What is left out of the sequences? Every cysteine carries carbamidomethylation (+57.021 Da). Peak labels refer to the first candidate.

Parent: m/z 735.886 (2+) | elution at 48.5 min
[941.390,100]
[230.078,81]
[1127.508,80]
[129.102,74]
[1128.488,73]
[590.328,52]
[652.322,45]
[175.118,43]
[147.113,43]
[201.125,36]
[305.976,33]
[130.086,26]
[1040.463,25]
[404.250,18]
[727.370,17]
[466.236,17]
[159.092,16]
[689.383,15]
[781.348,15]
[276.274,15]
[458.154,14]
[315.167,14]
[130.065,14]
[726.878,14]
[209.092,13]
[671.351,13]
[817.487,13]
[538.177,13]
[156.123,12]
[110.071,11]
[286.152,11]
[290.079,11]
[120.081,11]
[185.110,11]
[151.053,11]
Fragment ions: no assignments
Proposed peptide: none found

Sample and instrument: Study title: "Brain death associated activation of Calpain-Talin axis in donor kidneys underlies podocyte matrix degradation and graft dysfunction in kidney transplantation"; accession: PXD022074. Biological source: Homo sapiens. Proteolytic enzyme: trypsin. Spectra were acquired on Q Exactive HF.